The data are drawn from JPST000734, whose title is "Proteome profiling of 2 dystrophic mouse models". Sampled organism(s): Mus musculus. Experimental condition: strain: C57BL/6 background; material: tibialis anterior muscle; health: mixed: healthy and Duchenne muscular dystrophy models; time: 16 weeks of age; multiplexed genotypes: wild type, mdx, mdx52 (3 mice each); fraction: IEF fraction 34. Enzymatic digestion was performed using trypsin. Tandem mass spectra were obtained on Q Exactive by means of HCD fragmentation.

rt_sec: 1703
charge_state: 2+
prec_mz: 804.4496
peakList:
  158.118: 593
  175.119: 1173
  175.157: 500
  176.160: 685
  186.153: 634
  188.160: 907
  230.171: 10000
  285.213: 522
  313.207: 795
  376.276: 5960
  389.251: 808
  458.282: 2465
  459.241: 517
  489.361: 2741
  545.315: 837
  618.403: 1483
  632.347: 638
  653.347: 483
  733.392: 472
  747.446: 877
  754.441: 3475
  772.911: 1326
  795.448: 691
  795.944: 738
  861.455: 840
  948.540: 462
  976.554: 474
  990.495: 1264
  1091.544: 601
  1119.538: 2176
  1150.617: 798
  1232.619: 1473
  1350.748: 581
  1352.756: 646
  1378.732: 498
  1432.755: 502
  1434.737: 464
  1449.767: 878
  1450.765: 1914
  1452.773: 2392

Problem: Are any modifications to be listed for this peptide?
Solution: Yes. Modification entry: a TMT 6/10/11-plex tag on the N-terminus, succinylation on K1 and a TMT 6/10/11-plex tag on K9.

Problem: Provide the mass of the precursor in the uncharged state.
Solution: The neutral mass is 1606.885 Da, from (m/z − 1.00728) × 2.

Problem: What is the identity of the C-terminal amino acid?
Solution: Lysine (K)

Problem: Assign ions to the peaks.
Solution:
mz,ion
230.171,whole tag
376.276,y_1
489.361,y_2
458.282,b_1
1119.538,b_7
618.403,y_3
1232.619,b_8
990.495,b_6
747.446,y_4
861.455,b_5
545.315,b_2
1150.617,y_8
795.944,p-NH3^2+
795.448,p-H2O^2+
632.347,b_3
1091.544,a_7
976.554,y_6
733.392,b_4

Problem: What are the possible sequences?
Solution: {"(+229.16)-K(+100.02)SSTQEEIK(+229.16)": "90%"}

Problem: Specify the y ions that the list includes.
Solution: y1, y2, y3, y4, y6 and y8.

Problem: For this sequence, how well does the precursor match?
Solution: Calculation gives m/z 804.4483, hence an error of +1.7 ppm.

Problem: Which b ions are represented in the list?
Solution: b1, b2, b3, b4, b5, b6, b7 and b8.

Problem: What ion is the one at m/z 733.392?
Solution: The signal at m/z 733.392 is annotated b_4: the first 4 residues (KSST), charge 1+.